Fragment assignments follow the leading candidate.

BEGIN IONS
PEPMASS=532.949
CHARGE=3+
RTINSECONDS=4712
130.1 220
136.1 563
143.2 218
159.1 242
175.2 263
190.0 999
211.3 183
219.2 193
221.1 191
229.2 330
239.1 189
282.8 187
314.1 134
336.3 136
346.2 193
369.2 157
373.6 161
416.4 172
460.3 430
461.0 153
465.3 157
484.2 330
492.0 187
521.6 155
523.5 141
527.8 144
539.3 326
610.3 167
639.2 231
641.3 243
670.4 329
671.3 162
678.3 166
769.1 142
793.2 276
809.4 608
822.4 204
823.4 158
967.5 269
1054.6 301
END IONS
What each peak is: {"175.2": "y1 +R", "539.3": "y4 +NLH", "670.4": "y5 +M", "967.5": "y8 +PTV", "1054.6": "y9 +S", "527.8": "y9^2", "641.3": "y12^2 +AGV", "460.3": "y13^3 +P", "219.2": "b2 +FA", "369.2": "b4-H2O", "484.2": "y8^2 or y14^3", "671.3": "y5 M+1"}
Best match: FAPAGVSPTVMNLHR (very high, 99%)
Chemical formula: C71H113N21O19S
Monoisotopic mass: 1595.8242 Da
Intensity explained: 31%
Bonds covered: 7 of 14
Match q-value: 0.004
Neutral mass: 1595.825 Da

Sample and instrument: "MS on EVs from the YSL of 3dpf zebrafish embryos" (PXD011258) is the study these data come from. The sample comes from Danio rerio. Experimental condition: material: extracellular vesicles. Protease used: trypsin. Fragmentation: HCD; instrument: LTQ Orbitrap. Fragment tolerance: 0.5 m/z.